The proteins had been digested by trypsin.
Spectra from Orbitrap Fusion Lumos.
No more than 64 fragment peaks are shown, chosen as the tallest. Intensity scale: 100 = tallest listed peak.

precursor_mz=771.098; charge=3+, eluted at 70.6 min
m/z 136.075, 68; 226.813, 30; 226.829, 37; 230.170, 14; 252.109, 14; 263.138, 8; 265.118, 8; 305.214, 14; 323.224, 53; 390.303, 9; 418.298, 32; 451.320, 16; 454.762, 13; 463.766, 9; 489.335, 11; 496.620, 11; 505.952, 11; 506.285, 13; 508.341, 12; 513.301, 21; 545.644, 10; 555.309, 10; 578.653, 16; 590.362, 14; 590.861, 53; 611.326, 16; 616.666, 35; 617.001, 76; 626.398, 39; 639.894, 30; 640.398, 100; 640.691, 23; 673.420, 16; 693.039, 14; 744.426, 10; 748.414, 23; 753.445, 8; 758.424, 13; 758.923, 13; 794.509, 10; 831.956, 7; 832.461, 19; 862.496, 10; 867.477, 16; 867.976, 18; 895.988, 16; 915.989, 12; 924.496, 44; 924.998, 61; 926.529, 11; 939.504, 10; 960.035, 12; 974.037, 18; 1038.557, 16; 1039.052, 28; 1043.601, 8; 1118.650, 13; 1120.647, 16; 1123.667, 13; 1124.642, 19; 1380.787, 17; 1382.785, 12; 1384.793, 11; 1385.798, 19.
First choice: [+304.2071]-IAPSPSSVMVVGESGTGK[+304.2071]
Assignment confidence: fairly high
Modifications: a TMTpro tag on the N-terminus and a TMTpro tag on K18 | Chemical formula: C88[13C]14H173N21[15N]4O32S | Calculated mass: 2310.2750 Da | Bond coverage: 8 of 17 | Measured neutral mass: 2310.272 Da | Order not shown by the fragments: P3-S4, P5-V8, M9-V11, G12-E13, S14-T16
Fragment assignments:
305.214: cleaved tag
390.303: a1
418.298: b1
451.320: y1
489.335: b2
508.341: y2
673.420: b4
753.445: y5
926.529: b7-H2O
939.504: y7
1043.601: b8